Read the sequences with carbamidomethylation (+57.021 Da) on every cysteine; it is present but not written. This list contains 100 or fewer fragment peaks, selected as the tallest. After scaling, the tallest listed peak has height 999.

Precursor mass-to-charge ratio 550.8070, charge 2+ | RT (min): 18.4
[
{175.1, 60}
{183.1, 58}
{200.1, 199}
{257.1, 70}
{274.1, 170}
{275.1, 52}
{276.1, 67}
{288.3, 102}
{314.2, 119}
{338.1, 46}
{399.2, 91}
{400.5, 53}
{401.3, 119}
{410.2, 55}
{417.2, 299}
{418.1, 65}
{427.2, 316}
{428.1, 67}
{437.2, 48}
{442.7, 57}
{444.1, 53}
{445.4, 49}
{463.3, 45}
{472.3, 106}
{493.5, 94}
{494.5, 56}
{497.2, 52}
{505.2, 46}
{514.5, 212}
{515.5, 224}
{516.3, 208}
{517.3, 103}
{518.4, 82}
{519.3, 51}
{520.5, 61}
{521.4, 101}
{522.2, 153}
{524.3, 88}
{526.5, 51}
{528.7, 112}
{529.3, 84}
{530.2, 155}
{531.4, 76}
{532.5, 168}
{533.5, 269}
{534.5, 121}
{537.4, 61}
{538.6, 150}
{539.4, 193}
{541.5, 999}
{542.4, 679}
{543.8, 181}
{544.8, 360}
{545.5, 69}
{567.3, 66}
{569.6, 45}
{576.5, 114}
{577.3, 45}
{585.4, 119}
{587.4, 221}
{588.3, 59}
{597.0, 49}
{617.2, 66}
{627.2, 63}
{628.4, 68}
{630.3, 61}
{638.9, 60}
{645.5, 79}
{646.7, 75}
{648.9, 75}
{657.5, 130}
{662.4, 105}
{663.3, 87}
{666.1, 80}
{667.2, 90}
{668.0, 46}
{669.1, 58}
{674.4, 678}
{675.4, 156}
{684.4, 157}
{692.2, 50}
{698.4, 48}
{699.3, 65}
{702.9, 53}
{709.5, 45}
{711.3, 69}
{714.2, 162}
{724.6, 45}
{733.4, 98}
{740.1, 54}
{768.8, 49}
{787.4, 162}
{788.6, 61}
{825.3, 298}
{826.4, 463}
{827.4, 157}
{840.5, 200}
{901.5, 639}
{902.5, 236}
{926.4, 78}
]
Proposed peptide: AQNLSAVEIR (0.99)
Modified residues: none; Precursor error: +0.8 ppm; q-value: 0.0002; Protein match: Isoleucine--tRNA ligase, mitochondrial (IARS2, A0A3Q2I7V9); Species: Equus caballus; Order not fixed by the main ion series: none
Identified fragments: 175.1: y1 | 183.1: b2-NH3 | 200.1: b2 | 288.3: y2 | 314.2: b3 | 399.2: a4 or y3-H2O | 410.2: b4-NH3 | 417.2: y3 | 418.1: y3+i | 427.2: b4 | 428.1: b4+i | 497.2: b5-NH3 | 515.5: y9^2 | 516.3: y4 | 541.5: precursor-H2O^2 | 567.3: b6-H2O | 585.4: b6 | 587.4: y5 | 588.3: y5+i | 667.2: b7-NH3 | 674.4: y6 | 675.4: y6+i | 684.4: b7 | 787.4: y7 | 788.6: y7+i | 901.5: y8 | 902.5: y8+i | 926.4: b9

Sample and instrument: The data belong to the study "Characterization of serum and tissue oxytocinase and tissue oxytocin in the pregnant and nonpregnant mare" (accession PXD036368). Sample from Equus caballus. enzyme=trypsin. For these measurements the instrument was Orbitrap Fusion. Expect fragment mass errors of up to 0.5 m/z.